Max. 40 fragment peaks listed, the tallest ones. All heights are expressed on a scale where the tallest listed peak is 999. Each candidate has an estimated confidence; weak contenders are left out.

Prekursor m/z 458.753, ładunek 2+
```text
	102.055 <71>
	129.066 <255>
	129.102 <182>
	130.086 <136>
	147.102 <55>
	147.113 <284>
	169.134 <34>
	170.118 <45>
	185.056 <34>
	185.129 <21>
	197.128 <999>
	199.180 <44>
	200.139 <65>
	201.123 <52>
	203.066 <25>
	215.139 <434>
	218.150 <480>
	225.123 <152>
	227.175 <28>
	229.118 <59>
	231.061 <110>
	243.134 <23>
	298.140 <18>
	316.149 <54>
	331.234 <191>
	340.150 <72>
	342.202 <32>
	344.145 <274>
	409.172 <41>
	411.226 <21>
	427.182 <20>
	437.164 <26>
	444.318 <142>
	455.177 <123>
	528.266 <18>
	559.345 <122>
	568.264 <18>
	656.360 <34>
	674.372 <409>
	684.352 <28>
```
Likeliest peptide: EIDDLLAK
Estimated probability: 99%
Also possible: n/a
Calculated monoisotopic mass: 915.4913 Da | Intensity explained: 68% | Bond coverage: 6 of 7 | Precursor neutral mass: 915.491 Da | Residues whose order the peaks leave open: E1-I2
Fragment ions: 147.113 [y1] | 218.150 [y2] | 331.234 [y3] | 444.318 [y4] | 559.345 [y5] | 674.372 [y6] | 243.134 [b2] | 129.102 [y1-H2O] | 130.086 [y1-NH3] | 200.139 [y2-H2O] | 201.123 [y2-NH3] | 656.360 [y6-H2O] | 225.123 [b2-H2O] | 340.150 [b3-H2O] | 455.177 [b4-H2O] | 568.264 [b5-H2O] | 102.055 [a1] | 215.139 [a2] | 185.129 [internal LA] | 199.180 [internal LL-CO] | 203.066 [internal DD-CO] | 227.175 [internal LL] | 229.118 [internal ID] | 231.061 [internal DD] | 342.202 [internal DLL] | 344.145 [internal IDD]

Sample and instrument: Proteolytic enzyme: trypsin. Instrument: Q Exactive HF (fragmentation by HCD).